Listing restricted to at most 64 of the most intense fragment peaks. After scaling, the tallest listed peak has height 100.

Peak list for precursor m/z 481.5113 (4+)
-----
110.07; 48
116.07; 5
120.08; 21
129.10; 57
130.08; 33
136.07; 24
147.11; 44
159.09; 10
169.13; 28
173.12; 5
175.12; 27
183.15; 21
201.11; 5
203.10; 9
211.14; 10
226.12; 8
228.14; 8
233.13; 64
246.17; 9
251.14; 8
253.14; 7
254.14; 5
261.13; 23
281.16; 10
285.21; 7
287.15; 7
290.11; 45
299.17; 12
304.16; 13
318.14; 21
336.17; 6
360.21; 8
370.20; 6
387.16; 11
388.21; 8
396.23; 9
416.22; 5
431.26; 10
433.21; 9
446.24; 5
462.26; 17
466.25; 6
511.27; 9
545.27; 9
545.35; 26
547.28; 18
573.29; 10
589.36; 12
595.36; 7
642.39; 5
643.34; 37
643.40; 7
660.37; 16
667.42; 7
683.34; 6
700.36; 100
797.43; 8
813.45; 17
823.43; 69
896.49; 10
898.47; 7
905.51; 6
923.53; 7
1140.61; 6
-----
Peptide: HLHGQPILETHLTAAER (prob. 99%)
Modifications: none | Chemical formula: C84H135N27O25 | Monoisotopic mass: 1922.0122 Da | Mass error: +2.0 ppm | Matched intensity: 18% | Cleavages seen: 9 of 16 | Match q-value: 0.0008 | Precursor neutral mass: 1922.016 Da
Explained peaks: 304.16 y2 +ER; 446.24 y4 +AA; 547.28 y5 +T; 660.37 y6 +L; 797.43 y7 +H; 898.47 y8 +T; 1140.61 y10 +LE; 388.21 b3 +HLH; 573.29 b5 +GQ; 287.15 b5(2+); 643.34 y6-NH3; 370.20 b3-H2O; 360.21 a3; 110.07 immonium H

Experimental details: Cleavage enzyme: trypsin.